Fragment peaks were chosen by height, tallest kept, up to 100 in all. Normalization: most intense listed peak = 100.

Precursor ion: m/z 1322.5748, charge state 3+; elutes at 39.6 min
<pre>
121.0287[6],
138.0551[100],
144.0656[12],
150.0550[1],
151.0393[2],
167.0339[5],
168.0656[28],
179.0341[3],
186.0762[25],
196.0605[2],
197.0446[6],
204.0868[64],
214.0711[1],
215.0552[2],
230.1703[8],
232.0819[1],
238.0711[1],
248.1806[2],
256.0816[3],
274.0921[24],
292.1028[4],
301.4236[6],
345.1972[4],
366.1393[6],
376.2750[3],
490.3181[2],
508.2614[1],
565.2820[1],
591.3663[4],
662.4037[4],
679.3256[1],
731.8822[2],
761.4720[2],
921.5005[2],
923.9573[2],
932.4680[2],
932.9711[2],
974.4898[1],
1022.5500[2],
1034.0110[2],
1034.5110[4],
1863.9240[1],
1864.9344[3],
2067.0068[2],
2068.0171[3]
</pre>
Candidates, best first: {"[TMT6plex]-DYGNYTC[Carbamidomethyl]VATNK[TMT6plex] carrying about 2102 Da of N-glycan of unsettled composition": "90%"}
Neutral mass: 3964.703 Da
Fragment matches: 376.2750 [y(1)], 490.3181 [y(2)], 591.3663 [y(3)], 662.4037 [y(4)], 761.4720 [y(5)], 921.5005 [y(6)], 1022.5500 [y(7)], 345.1972 [b(1)], 508.2614 [b(2)], 565.2820 [b(3)], 679.3256 [b(4)], 138.0551 [HexNAc fragment], 144.0656 [HexNAc fragment], 168.0656 [HexNAc-2H2O], 186.0762 [HexNAc-H2O], 204.0868 [HexNAc], 366.1393 [HexHexNAc], 932.4680 [Y0²⁺], 1034.0110 [Y1²⁺], 1863.9240 [Y0], 2067.0068 [Y1], 230.1703 [intact tag], 932.9711 [Y0²⁺ M+1], 1034.5110 [Y1²⁺ M+1], 2068.0171 [Y1 M+1]

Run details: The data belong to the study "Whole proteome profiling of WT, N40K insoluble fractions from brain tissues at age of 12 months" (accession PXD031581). Biological source: Mus musculus. Sample conditions: run type: fraction series; material: hippocampus; time: 12 months of age; extract: RIPA-insoluble fraction (8 M urea, 2% SDS); tmt mix: wild type and N40K transgenic; fraction: 36. Protein cleavage by trypsin. Fragmentation: HCD; instrument: Q Exactive HF.